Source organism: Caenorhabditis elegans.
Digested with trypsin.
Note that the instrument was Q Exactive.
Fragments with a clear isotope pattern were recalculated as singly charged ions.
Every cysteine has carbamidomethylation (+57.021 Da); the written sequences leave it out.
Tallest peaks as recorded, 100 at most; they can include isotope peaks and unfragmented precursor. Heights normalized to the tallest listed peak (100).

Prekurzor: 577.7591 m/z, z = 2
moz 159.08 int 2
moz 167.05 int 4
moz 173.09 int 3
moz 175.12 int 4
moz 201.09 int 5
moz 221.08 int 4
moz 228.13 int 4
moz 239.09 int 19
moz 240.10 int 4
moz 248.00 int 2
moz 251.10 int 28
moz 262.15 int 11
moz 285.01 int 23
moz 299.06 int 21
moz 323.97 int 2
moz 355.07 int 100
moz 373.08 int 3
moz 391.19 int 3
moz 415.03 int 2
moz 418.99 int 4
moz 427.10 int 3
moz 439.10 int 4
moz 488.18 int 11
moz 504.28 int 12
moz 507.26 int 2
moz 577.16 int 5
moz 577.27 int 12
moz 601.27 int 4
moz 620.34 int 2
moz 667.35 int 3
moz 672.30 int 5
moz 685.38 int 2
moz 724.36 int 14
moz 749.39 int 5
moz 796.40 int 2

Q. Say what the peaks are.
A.
- 175.12: y1
- 262.15: y2
- 391.19: y3
- 488.18: b5
- 504.28: y4
- 667.35: y5
- 724.36: y6

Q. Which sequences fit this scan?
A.
1) [Gln->pyro-Glu]-QGDFGYLESR	0.99

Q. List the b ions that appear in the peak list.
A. b5.

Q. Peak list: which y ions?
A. y1, y2, y3, y4, y5 and y6.

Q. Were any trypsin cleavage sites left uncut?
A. No.

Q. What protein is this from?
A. EGF domain-specific O-linked N-acetylglucosamine transferase (CELE_H12D21.10, Q9XTX0), residues 96 to 105.